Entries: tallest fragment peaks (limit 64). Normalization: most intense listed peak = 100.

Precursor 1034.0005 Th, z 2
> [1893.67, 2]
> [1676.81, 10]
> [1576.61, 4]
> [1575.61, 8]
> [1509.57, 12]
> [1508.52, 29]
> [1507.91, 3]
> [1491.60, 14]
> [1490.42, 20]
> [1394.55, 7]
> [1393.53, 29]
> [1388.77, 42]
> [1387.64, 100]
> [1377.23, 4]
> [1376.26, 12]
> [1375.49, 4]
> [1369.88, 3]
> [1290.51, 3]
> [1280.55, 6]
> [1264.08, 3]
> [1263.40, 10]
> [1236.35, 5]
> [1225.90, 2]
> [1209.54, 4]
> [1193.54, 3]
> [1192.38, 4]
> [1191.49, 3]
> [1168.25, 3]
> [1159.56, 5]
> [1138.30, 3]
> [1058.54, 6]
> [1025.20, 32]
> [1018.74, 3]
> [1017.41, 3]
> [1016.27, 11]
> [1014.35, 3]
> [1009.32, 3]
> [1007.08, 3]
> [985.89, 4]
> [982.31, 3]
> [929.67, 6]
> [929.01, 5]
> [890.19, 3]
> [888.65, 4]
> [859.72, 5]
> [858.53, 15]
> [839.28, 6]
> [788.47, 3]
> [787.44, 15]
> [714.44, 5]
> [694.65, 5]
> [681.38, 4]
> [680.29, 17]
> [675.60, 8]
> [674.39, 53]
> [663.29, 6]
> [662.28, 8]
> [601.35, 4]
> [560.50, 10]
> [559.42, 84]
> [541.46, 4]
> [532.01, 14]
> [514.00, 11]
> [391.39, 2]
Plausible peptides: {"QYVTGMPMTEAAIDPSLSR": 0.99}
Modified residues: none | Calculated monoisotopic mass: 2065.9813 Da | Error: +2.5 ppm | Matched intensity: 73% | Cleavages seen: 11 of 18
Assigned peaks:
559.42	y5
674.39	y6
787.44	y7
858.53	y8
1058.54	y10
1159.56	y11
1290.51	y12
1387.64	y13
1575.61	y15
1676.81	y16
888.65	y17++
680.29	b6
1009.32	b9
1209.54	b11
1280.55	b12
1393.53	b13
1508.52	b14
662.28	b6-H2O
1191.49	b11-H2O
1263.40	b12-NH3
1025.20	precursor-H2O++
560.50	y5 iso1
681.38	b6 iso1
859.72	y8 iso1
1388.77	y13 iso1
1394.55	b13 iso1
1509.57	b14 iso1
1576.61	y15 iso1

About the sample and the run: Species listed for the study: Bathymodiolus thermophilus and Bathymodiolus azoricus. Conditions of this sample: material: gill tissue. Enzymatic digestion was performed using trypsin. Fragment masses are of low resolution, good to about 0.5 m/z.